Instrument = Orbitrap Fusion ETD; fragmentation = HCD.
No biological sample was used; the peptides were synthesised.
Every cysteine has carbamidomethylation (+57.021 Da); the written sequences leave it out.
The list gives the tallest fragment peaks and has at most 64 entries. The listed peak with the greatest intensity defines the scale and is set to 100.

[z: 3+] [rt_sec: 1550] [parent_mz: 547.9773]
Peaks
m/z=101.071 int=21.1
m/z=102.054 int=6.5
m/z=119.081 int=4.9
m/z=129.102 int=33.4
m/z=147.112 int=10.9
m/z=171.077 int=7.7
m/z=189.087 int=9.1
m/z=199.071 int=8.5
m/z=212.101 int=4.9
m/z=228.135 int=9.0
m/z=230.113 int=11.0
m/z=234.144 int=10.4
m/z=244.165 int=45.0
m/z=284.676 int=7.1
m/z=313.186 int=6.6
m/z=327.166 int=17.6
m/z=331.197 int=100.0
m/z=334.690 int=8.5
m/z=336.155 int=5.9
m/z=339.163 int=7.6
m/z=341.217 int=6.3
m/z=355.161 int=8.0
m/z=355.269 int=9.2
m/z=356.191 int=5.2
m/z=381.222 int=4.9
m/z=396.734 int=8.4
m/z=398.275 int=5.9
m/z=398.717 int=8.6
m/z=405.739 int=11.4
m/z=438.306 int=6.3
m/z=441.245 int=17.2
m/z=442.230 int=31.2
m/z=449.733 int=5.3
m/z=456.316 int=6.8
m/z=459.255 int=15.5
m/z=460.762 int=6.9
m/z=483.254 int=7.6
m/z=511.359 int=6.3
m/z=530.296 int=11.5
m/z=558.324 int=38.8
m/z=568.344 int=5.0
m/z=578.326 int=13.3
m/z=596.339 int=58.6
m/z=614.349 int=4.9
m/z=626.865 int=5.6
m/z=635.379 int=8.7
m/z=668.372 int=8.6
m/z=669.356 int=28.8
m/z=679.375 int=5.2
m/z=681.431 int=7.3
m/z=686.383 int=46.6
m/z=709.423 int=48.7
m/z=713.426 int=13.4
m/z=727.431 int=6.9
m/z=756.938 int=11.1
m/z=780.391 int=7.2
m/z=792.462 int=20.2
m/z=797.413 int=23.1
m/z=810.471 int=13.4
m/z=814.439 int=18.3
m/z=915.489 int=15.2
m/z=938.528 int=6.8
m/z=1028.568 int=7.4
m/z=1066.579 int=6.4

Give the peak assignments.
147.11,y1 +K
234.14,y2 +S
331.20,y3 +P
459.26,y4 +Q
558.32,y5 +V
686.38,y6 +Q
814.44,y7 +Q
915.49,y8 +T
1028.57,y9 +I
635.38,y11^2 +KI
713.43,y13^2 +GV
756.94,y14^2 +S
614.35,b6
727.43,b7 +I
129.10,y1-H2O
313.19,y3-H2O
441.25,y4-H2O
442.23,y4-NH3
668.37,y6-H2O
669.36,y6-NH3
334.69,y6-H2O^2
797.41,y7-NH3
398.72,y7-H2O^2
449.73,y8-NH3^2
626.87,y11-NH3^2
199.07,b2-H2O
355.16,b4-H2O
483.25,b5-H2O
596.34,b6-H2O
709.42,b7-H2O
810.47,b8-H2O
405.74,b8-H2O^2
938.53,b9-H2O
1066.58,b10-H2O
102.05,a1
189.09,a2
212.10,internal TQ-H2O
228.14,internal QV
230.11,internal TQ
355.27,internal KII
356.19,internal QQV
398.28,internal GVKI
456.32,internal KIIT
101.07,imm(Q)

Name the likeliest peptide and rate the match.
- ESGVKIITQQVQPSK [99%]

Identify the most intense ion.
Ion: y3. m/z: 331.197. Corresponds to the last 3 residues (PSK), charge 1+.